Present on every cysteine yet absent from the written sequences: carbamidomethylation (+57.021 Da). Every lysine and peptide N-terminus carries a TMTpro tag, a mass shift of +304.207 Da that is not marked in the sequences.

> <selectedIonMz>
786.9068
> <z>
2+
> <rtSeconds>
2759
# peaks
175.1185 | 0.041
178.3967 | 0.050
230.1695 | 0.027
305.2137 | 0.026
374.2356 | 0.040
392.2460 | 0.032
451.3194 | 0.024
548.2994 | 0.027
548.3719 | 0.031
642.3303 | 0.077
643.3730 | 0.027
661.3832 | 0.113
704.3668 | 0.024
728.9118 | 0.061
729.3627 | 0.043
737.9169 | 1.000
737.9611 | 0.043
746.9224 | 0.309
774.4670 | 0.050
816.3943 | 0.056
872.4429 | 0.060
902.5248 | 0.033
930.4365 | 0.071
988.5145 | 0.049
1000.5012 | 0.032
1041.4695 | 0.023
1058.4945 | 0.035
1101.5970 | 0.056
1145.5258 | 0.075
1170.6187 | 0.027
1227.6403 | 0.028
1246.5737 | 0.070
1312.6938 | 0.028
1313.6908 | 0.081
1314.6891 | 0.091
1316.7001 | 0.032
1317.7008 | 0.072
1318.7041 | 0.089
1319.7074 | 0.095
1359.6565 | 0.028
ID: S(ph)LGGAVGSVASGAR [90%]
Mods: phosphorylation on S1
Elemental formula: C56[13C]7H111N18[15N]2O24P
Calculated mass: 1571.7993 Da
Matched intensity: 38%
Bonds covered: 4 of 13
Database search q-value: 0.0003
Organism: Homo sapiens
Measured neutral mass: 1571.799 Da
Residues the ladder does not order: G3-V6, G7-A13
Fragment assignments: 737.92 (parent-H3PO4 2+), 1101.60 (y(13)), 988.51 (y(12)), 175.12 (y(1)), 305.21 (cleaved tag), 704.37 (y(8))

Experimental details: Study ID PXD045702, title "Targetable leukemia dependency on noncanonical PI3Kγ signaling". The sample derives from Homo sapiens. Digestion protease: trypsin. Spectra were acquired by HCD fragmentation; the instrument was Orbitrap Fusion Lumos.